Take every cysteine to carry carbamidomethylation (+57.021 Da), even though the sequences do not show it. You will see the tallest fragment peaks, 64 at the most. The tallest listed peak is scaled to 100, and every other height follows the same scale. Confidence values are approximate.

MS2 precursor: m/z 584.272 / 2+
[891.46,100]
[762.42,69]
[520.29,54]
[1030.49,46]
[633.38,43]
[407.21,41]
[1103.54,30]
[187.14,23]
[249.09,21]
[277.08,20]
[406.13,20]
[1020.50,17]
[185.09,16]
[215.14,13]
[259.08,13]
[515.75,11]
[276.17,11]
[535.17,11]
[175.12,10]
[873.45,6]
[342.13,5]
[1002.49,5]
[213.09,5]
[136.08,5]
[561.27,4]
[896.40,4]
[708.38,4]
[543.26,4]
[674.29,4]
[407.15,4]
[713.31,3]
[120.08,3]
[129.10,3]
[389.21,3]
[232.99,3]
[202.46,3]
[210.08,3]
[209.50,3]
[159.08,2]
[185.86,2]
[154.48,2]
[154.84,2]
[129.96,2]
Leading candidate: M[Oxidation]EEELIMTR (confidence 0.99)
Mods: oxidation on M1 | Intensity explained: 69% | Bonds covered: 8 of 8 | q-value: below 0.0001 | Protein match: Ecotropic viral integration site 5 ortholog isoform X1 (LOC113495583, A0A7E5VPF0) | Neutral mass: 1166.529 Da
Marked peaks:
  175.12 y1
  213.09 b2-CH4SO
  249.09 a2
  259.08 b2-H2O
  276.17 y2
  277.08 b2
  342.13 b3-CH4SO
  406.13 b3
  407.21 y3
  520.29 y4
  535.17 b4
  633.38 y5
  762.42 y6
  873.45 y7-H2O
  891.46 y7
  1002.49 y8-H2O
  1020.50 y8

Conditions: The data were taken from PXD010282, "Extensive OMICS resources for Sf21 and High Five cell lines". Organisms in this study: Spodoptera frugiperda and Trichoplusia ni. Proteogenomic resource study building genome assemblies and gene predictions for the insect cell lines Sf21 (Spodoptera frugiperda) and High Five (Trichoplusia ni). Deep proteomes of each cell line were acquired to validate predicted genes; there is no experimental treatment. Experimental condition: strain: High Five; material: cells; extract: tryptic peptides, high pH reversed-phase prefractionated; method: MaxQuant Andromeda peak list, HCD FTMS. The protease used was trypsin. Fragments with a clear isotope pattern were recalculated as singly charged ions.